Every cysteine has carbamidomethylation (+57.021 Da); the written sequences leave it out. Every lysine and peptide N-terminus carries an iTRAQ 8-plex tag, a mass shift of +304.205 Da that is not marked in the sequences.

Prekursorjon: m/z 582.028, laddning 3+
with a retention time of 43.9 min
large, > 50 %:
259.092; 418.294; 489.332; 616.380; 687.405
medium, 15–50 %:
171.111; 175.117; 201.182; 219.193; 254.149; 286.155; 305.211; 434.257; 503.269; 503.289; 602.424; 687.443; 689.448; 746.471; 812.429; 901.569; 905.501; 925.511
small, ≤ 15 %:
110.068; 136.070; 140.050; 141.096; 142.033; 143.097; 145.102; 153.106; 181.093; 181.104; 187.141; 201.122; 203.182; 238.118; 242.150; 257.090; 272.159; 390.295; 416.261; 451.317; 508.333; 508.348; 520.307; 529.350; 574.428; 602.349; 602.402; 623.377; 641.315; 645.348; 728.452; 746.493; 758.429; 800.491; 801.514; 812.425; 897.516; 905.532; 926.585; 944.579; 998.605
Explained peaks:
y1+ +R	175.117
y3+ +IQ	416.261
y4+ +L	529.350
y5+ +S	616.380
y6+ +A	687.405
y7+ +L	800.491
y9+ +PT	998.605
b1+ +I	418.294
b2+ +A	489.332
b3+ +I	602.424
b4+ +S	689.448
b5+ +G	746.471
b7+ +PT	944.579
y2-NH3+	286.155
b5-H2O+	728.452
a1+	390.295
a3+	574.428
int IS	201.122
int IQ	242.150
int AIS-H2O	254.149
int AIS	272.159
intact tag	305.211
Best candidate: IAISGPTLASLIQR (confidence 99%)
PTMs: only the fixed ones
Monoisotopic mass: 1743.0561 Da
Order not fixed by the main ion series: P6-T7, I12-Q13

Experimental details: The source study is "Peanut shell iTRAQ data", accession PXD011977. The sample analysed here came from Arachis hypogaea. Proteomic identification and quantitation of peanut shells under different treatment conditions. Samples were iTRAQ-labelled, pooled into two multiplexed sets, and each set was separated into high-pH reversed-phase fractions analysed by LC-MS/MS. Sample details: run type: fraction series; material: shell; extract: high-pH reversed-phase peptide fraction; itraq channels: mixed treatment conditions. The peptides result from digestion with trypsin. Spectra were acquired on TripleTOF 5600.